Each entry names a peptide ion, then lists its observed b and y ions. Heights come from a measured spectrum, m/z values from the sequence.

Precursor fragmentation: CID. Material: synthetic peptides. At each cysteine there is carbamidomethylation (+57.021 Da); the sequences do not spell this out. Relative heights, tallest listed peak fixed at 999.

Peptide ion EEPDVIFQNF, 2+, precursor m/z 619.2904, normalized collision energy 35
280.129	30	y2
408.188	70	y3
471.172	10	b4
555.256	989	y4
570.241	180	b5
668.340	180	y5
683.325	999	b6
767.409	10	y6
830.393	80	b7
958.452	60	b8
1072.495	30	b9

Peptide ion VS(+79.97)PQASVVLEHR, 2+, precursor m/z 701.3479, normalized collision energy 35
312.178	50	y2
420.240	10	y7++
441.220	40	y3
455.759	280	y8++
554.305	80	y4
563.223	10	b5
568.315	999	y10++
651.814	180	y11++
752.441	20	y6
839.473	50	y7
910.510	20	y8
1038.569	20	y9

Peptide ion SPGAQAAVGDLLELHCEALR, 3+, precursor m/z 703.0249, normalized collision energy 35
242.114	110	b3
244.645	10	y4++
288.203	40	y2
313.151	120	b4
324.660	10	y5++
359.240	50	y3
393.190	90	y6++
441.209	120	b5
449.732	110	y7++
488.283	60	y4
512.246	110	b6
514.253	50	y8++
570.795	70	y9++
583.283	90	b7
627.337	430	y10++
648.313	290	y5
682.352	230	b8
684.851	310	y11++
713.361	370	y12++
739.373	30	b9
762.896	559	y13++
785.372	360	y6
798.414	759	y14++
810.396	60	b16++
833.933	999	y15++
854.400	160	b10
874.917	50	b17++
898.456	799	y7
910.436	40	b18++
933.481	320	y17++
961.991	629	y18++
966.978	20	b19++
967.484	140	b11
1010.518	50	y19++
1027.499	160	y8
1080.568	40	b12
1140.583	60	y9
1209.611	50	b13
1253.667	30	y10
1322.695	30	b14
1425.715	20	y12

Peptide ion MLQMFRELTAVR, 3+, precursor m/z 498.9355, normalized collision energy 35
175.119	10	y1
245.132	150	b2
274.187	10	y2
345.224	80	y3
373.190	90	b3
404.204	50	b6++
422.754	50	y7++
446.272	190	y4
468.725	40	b7++
525.267	100	b8++
559.356	30	y5
561.808	290	y9++
575.791	50	b9++
625.837	999	y10++
651.299	10	b5
682.379	340	y11++
688.399	40	y6
936.443	20	b7

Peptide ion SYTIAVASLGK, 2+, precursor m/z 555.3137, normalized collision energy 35
204.134	71	y2
251.103	285	b2
317.218	107	y3
352.150	214	b3
404.250	606	y4
430.266	107	y9++
465.234	178	b4
475.287	464	y5
511.798	71	y10++
536.271	321	b5
574.356	500	y6
635.340	214	b6
645.393	820	y7
706.377	321	b7
758.477	357	y8
793.409	71	b8
859.525	999	y9
906.493	71	b9
963.515	107	b10

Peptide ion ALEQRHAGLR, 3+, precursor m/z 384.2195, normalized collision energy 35
185.128	60	b2
277.164	20	y5++
288.203	40	y2
314.171	10	b3
345.224	60	y3
355.214	40	y6++
368.198	100	b6++
403.717	40	b7++
416.262	80	y4
419.244	270	y7++
483.765	999	y8++
488.770	10	b9++
540.307	80	y9++
553.320	10	y5